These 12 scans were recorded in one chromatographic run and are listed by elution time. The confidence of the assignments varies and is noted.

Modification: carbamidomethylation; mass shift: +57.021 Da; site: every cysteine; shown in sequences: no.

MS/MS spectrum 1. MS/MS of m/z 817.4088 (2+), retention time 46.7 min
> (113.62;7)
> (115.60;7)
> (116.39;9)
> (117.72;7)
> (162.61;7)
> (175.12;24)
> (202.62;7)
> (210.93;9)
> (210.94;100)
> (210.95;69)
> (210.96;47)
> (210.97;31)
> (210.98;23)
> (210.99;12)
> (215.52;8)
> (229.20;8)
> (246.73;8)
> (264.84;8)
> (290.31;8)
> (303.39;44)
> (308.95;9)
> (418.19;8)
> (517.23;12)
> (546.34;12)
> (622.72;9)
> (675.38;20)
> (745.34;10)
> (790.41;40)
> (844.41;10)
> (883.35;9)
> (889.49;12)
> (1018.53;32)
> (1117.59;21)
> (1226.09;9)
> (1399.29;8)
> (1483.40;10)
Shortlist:
1. VGGSSEVEVN(deam)EKKDR (99%)
Modifications: deamidation on N10 | Precursor mass error: +4.6 ppm
Fragment matches: {"175.12": "y1", "546.34": "y4", "675.38": "y5", "790.41": "y6", "889.49": "y7", "1018.53": "y8", "1117.59": "y9", "517.23": "b6", "745.34": "b8", "844.41": "b9"}

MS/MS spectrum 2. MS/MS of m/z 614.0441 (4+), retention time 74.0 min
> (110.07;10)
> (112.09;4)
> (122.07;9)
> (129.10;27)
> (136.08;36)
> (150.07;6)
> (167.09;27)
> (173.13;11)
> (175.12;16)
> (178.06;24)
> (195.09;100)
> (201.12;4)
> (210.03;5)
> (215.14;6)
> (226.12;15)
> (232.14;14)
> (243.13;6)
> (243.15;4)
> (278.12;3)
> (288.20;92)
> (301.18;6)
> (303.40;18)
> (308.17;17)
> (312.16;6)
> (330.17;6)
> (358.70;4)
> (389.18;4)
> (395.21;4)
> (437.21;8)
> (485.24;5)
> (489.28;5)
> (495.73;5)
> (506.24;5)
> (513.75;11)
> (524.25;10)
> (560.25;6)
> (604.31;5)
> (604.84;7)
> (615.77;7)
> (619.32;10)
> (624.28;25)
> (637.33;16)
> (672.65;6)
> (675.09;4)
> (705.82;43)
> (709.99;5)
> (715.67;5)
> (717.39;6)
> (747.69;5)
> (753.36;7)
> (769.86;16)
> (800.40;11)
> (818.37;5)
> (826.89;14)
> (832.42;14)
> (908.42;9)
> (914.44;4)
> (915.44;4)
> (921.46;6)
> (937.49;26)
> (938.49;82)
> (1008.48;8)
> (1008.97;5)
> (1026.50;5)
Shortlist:
1. GHIESLYNKYQECNDRVNGR via the M+1 peak (99%)
Modifications: only the fixed ones
Fragment matches: {"175.12": "y1", "232.14": "y2", "301.18": "y5 2+", "201.12": "y5 3+", "358.70": "y6 2+", "495.73": "y8 2+", "560.25": "y9 2+", "624.28": "y10 2+", "705.82": "y11 2+", "769.86": "y12 2+", "826.89": "y13 2+", "908.42": "y14 2+", "1008.48": "y16 2+", "672.65": "y16 3+", "715.67": "y17 3+", "753.36": "y18 3+", "195.09": "b2", "308.17": "b3", "437.21": "b4", "524.25": "b5", "637.33": "b6", "800.40": "b7", "914.44": "b8", "615.77": "y10-NH3 2+", "818.37": "y13-NH3 2+", "506.24": "b5-H2O", "619.32": "b6-H2O", "167.09": "a2", "215.14": "internal IE-CO", "243.13": "internal IE", "243.15": "internal NK", "278.12": "internal YN", "312.16": "internal IES-H2O", "330.17": "internal IES", "110.07": "H immonium", "112.09": "R-NH3 immonium", "136.08": "Y immonium", "915.44": "b8 iso1"}

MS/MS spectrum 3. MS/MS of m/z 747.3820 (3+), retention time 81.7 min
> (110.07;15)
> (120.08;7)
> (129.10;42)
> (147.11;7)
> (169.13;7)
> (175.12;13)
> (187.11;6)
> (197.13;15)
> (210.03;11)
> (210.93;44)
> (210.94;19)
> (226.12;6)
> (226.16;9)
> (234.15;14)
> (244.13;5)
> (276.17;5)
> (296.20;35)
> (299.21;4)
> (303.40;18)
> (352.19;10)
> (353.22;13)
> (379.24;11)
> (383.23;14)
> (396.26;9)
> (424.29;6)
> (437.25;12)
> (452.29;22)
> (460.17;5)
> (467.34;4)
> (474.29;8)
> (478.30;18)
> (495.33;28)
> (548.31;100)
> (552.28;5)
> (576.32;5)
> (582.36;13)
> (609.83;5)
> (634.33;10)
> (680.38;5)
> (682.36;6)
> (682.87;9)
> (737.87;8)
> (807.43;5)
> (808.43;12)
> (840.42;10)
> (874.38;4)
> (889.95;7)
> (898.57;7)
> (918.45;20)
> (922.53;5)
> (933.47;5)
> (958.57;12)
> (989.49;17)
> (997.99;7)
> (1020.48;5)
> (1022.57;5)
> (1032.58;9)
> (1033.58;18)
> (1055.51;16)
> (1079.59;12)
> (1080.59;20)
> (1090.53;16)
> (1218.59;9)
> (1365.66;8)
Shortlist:
1. KDESVAEDFHGTQIKDVYR via the M+3 peak (85%)
Modifications: none
Fragment matches: {"175.12": "y1", "437.25": "y3", "552.28": "y4", "680.38": "y5", "1022.57": "y8", "1079.59": "y9", "682.36": "y11 2+", "244.13": "b2", "874.38": "b8", "226.12": "b2-H2O", "110.07": "H immonium", "120.08": "F immonium", "682.87": "y11 2+ iso1", "1080.59": "y9 iso1"}

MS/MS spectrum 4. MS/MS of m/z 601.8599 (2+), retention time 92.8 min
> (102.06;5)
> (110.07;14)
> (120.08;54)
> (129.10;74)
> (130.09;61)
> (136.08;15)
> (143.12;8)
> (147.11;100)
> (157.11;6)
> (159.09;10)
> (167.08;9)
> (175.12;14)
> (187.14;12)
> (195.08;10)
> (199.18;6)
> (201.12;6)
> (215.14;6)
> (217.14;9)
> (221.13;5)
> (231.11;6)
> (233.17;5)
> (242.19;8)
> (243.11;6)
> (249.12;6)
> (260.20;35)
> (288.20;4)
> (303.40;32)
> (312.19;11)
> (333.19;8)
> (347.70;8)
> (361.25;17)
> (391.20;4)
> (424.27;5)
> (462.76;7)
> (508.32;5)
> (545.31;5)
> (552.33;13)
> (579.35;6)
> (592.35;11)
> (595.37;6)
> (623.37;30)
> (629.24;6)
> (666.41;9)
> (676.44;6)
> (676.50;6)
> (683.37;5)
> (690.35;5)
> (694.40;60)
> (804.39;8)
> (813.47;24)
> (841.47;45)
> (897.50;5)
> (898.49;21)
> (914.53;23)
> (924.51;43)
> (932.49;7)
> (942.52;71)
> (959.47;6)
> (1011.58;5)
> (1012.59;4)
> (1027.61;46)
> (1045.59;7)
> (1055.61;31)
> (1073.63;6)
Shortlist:
1. RGPLQAAFTIK via the M+1 peak (99%)
Modifications: none
Fragment matches: {"147.11": "y1", "260.20": "y2", "361.25": "y3", "508.32": "y4", "579.35": "y5", "424.27": "b4", "552.33": "b5", "623.37": "b6", "312.19": "b6 2+", "694.40": "b7", "347.70": "b7 2+", "841.47": "b8", "942.52": "b9", "1055.61": "b10", "129.10": "y1-H2O", "130.09": "y1-NH3", "242.19": "y2-H2O", "1027.61": "y10-H2O", "924.51": "b9-H2O", "462.76": "b9-H2O 2+", "595.37": "a6", "666.41": "a7", "813.47": "a8", "914.53": "a9", "592.35": "precursor-H2O 2+", "187.14": "internal TI-CO", "215.14": "internal TI", "221.13": "internal FT-CO", "231.11": "internal FT-H2O", "249.12": "internal FT", "391.20": "internal AAFT", "120.08": "F immonium"}

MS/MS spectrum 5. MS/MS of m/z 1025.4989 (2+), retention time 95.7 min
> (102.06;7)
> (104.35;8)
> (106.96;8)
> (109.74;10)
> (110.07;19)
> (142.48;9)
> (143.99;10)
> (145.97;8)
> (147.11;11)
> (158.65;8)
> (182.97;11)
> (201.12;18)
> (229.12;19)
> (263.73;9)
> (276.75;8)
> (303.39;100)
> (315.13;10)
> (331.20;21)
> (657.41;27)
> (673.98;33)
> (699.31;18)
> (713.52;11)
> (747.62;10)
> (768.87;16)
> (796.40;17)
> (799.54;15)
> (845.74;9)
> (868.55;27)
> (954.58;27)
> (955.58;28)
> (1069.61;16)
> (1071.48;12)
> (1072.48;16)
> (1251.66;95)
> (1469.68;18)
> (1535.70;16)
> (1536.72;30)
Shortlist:
1. VEGEQCFEDSPIGRLPSK via the M+2 peak (90%)
Modifications: only the fixed ones
Fragment matches: {"147.11": "y1", "331.20": "y3", "657.41": "y6", "954.58": "y9", "1069.61": "y10", "229.12": "b2", "201.12": "a2", "955.58": "y9 iso1"}

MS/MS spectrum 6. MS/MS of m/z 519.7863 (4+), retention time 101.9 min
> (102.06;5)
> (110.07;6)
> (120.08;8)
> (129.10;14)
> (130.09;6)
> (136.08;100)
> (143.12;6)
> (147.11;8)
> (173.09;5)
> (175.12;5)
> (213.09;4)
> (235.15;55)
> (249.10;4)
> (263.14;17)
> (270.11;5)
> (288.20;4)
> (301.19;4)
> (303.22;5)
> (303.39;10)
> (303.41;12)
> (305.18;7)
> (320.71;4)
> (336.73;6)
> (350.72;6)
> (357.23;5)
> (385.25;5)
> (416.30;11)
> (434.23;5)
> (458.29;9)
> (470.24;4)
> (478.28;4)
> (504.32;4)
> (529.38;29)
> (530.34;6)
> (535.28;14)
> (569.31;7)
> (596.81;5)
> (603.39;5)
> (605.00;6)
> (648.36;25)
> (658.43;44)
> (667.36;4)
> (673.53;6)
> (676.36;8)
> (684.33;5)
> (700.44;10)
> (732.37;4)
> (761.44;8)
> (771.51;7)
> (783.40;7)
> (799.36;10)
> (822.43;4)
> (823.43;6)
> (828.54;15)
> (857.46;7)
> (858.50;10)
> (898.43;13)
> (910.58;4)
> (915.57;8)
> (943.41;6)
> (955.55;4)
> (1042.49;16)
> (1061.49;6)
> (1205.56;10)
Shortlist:
1. VYVTRPDVDDSGLELLRK via the M+1 peak (99%)
Modifications: none
Fragment matches: {"147.11": "y1", "303.22": "y2", "416.30": "y3", "529.38": "y4", "658.43": "y5", "771.51": "y6", "828.54": "y7", "915.57": "y8", "458.29": "y8 2+", "857.46": "y15 2+", "605.00": "y16 3+", "263.14": "b2", "129.10": "y1-H2O", "130.09": "y1-NH3", "320.71": "y5-H2O 2+", "235.15": "a2", "213.09": "internal PD", "357.23": "internal VTR", "470.24": "internal TRPD", "102.06": "E immonium", "136.08": "Y immonium"}

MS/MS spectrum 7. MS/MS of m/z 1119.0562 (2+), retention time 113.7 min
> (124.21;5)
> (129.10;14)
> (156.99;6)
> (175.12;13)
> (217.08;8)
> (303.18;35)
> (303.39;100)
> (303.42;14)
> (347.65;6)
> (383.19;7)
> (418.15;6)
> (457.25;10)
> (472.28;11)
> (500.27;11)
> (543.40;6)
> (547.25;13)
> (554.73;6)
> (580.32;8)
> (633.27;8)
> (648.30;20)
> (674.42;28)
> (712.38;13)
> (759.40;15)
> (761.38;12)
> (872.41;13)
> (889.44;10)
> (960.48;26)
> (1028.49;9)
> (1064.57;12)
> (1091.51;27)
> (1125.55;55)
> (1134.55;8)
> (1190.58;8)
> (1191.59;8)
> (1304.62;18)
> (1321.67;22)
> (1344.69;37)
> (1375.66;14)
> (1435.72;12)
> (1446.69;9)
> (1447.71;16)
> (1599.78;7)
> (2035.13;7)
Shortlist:
1. ISVM(ox)GGTQAANVMAQITEDQR via the M+1 peak (90%)
Modifications: oxidation on M4
Fragment matches: {"175.12": "y1", "303.18": "y2", "547.25": "y4", "648.30": "y5", "761.38": "y6", "889.44": "y7", "960.48": "y8", "1091.51": "y9", "1190.58": "y10", "1304.62": "y11", "1375.66": "y12", "1446.69": "y13", "872.41": "y7-NH3", "1028.49": "b11-H2O", "1191.59": "y10 iso1", "1447.71": "y13 iso1"}

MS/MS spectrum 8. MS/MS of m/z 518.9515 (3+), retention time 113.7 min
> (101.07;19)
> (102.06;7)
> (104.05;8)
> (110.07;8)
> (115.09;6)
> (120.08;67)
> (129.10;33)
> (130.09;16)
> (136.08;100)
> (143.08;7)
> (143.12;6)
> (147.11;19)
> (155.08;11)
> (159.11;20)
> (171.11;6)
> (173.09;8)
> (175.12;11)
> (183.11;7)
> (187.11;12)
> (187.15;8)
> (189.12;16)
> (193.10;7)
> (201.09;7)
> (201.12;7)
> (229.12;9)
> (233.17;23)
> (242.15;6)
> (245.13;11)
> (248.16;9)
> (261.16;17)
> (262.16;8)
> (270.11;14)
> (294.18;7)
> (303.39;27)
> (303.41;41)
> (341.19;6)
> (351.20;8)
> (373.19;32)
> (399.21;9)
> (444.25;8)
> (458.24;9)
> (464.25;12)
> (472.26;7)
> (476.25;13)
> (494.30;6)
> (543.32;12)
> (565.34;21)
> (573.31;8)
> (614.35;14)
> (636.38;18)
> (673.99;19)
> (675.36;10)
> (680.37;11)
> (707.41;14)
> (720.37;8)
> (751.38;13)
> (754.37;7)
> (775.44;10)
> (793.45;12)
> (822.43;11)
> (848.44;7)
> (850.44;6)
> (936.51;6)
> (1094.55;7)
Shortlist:
1. KTDVVAM(ox)LDTLGFK via the M+1 peak (99%)
Modifications: oxidation on M7
Fragment matches: {"147.11": "y1", "294.18": "y2", "351.20": "y3", "565.34": "y5", "680.37": "y6", "793.45": "y7", "173.09": "b3 2+", "444.25": "b4", "543.32": "b5", "614.35": "b6", "129.10": "y1-H2O", "130.09": "y1-NH3", "775.44": "y7-H2O", "104.05": "M immonium", "120.08": "F immonium"}

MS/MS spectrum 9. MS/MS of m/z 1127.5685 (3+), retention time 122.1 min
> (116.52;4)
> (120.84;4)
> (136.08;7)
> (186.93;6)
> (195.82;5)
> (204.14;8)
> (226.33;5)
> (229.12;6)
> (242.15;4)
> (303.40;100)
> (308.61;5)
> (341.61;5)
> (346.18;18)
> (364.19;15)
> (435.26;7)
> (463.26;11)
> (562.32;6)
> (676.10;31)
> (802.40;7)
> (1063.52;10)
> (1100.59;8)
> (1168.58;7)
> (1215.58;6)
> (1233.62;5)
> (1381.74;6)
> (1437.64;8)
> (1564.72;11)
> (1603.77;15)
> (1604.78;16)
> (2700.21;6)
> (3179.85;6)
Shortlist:
1. YSLVVEN(deam)GKVTELNVEPDGTGLSCSLANNIGK via the M+2 peak (50%)
2. YSLVVENGKVTELN(deam)VEPDGTGLSCSLANNIGK via the M+2 peak (10%)
Fragment matches (best match): {"204.14": "y2", "1063.52": "y10", "1233.62": "y12", "1603.77": "y16", "802.40": "y16 2+", "364.19": "b3", "463.26": "b4", "562.32": "b5", "346.18": "b3-H2O", "435.26": "a4", "136.08": "Y immonium", "1604.78": "y16 iso1"}

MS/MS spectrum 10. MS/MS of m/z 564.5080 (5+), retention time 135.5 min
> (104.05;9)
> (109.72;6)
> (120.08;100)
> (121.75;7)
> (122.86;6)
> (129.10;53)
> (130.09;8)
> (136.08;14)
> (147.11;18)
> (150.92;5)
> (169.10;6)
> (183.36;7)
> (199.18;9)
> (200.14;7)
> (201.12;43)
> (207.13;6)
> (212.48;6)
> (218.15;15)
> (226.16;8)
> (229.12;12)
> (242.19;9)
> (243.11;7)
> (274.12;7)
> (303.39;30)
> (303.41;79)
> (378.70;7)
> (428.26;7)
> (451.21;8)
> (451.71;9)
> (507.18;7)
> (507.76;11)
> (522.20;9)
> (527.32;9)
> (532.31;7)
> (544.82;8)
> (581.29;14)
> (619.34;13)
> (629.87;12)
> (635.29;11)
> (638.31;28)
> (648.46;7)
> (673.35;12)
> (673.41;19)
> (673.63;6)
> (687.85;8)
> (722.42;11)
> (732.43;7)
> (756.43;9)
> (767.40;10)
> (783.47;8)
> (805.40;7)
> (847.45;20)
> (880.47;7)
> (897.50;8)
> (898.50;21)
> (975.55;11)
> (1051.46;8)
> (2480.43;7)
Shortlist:
1. KPGMTRDDLFNVNAGIIKDISNSIAK via the M+1 peak (99%)
Modifications: none
Fragment matches: {"147.11": "y1", "218.15": "y2", "532.31": "y5", "619.34": "y6", "732.43": "y7", "847.45": "y8", "975.55": "y9", "544.82": "y10 2+", "629.87": "y12 2+", "722.42": "y14 2+", "226.16": "b2", "451.21": "b8 2+", "507.76": "b9 2+", "581.29": "b10 2+", "638.31": "b11 2+", "687.85": "b12 2+", "129.10": "y1-H2O", "130.09": "y1-NH3", "200.14": "y2-H2O", "201.12": "y2-NH3", "229.12": "internal DL", "242.19": "internal IK", "243.11": "internal NAG", "104.05": "M immonium", "120.08": "F immonium", "451.71": "b8 2+ iso1"}

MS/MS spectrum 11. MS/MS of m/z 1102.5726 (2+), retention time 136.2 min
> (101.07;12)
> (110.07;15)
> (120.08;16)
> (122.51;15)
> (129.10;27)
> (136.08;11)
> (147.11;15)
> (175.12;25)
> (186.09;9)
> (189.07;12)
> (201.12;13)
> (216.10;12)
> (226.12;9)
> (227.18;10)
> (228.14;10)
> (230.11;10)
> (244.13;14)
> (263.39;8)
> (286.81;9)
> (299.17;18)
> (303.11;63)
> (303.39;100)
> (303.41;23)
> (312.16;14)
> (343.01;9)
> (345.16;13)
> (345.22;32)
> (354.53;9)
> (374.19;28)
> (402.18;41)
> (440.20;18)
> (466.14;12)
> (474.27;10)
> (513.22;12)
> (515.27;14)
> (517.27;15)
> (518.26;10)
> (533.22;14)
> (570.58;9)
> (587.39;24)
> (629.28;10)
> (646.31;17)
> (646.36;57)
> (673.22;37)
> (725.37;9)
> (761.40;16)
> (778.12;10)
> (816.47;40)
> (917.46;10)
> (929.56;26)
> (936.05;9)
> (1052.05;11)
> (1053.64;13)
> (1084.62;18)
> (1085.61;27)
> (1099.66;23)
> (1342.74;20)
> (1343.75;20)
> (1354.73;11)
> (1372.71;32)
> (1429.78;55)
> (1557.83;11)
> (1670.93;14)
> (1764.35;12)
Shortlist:
1. GMNVMLQSENGILGLGPFPTK via the M+1 peak (99%)
Modifications: none
Fragment matches: {"147.11": "y1", "345.22": "y3", "646.36": "y6", "816.47": "y8", "929.56": "y9", "1099.66": "y11", "1342.74": "y13", "1429.78": "y14", "1557.83": "y15", "1670.93": "y16", "189.07": "b2", "303.11": "b3", "402.18": "b4", "533.22": "b5", "646.31": "b6", "129.10": "y1-H2O", "474.27": "y4-H2O", "629.28": "b6-NH3", "374.19": "a4", "228.14": "internal GLG", "345.16": "internal MNV", "101.07": "Q immonium", "120.08": "F immonium", "1343.75": "y13 iso1"}

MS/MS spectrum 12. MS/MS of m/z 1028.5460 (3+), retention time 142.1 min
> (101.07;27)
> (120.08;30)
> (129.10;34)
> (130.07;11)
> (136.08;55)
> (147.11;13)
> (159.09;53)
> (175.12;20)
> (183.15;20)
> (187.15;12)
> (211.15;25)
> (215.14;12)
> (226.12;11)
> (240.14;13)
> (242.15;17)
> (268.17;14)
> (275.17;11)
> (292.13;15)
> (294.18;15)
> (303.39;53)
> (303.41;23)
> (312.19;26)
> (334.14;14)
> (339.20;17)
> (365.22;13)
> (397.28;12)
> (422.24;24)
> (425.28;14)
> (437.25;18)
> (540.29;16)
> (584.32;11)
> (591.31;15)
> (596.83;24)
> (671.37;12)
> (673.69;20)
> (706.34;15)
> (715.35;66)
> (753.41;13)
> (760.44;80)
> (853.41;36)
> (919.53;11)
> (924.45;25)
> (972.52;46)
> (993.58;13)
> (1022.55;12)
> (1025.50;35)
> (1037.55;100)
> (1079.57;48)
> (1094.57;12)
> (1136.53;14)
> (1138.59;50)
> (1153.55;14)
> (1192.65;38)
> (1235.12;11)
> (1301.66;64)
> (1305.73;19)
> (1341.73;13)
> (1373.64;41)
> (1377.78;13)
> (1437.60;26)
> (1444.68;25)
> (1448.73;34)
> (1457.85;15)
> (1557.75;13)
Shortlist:
1. RPFNAEPPIGLLAEQFYTPNELFYVR via the M+2 peak (98%)
Modifications: none
Fragment matches: {"175.12": "y1", "437.25": "y3", "584.32": "y4", "1037.55": "y8", "1138.59": "y9", "1301.66": "y10", "1448.73": "y11", "715.35": "b6", "1022.55": "b9", "1079.57": "b10", "540.29": "b10 2+", "1192.65": "b11", "596.83": "b11 2+", "1305.73": "b12", "753.41": "b14 2+", "183.15": "internal PI-CO", "211.15": "internal PI", "268.17": "internal PIG", "365.22": "internal PPIG", "397.28": "internal IGLL", "101.07": "Q immonium", "120.08": "F immonium", "136.08": "Y immonium"}

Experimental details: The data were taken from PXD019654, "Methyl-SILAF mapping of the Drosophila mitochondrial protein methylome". The analysed material came from Drosophila melanogaster. Proteolytic enzyme: trypsin. Fragmentation technique: HCD.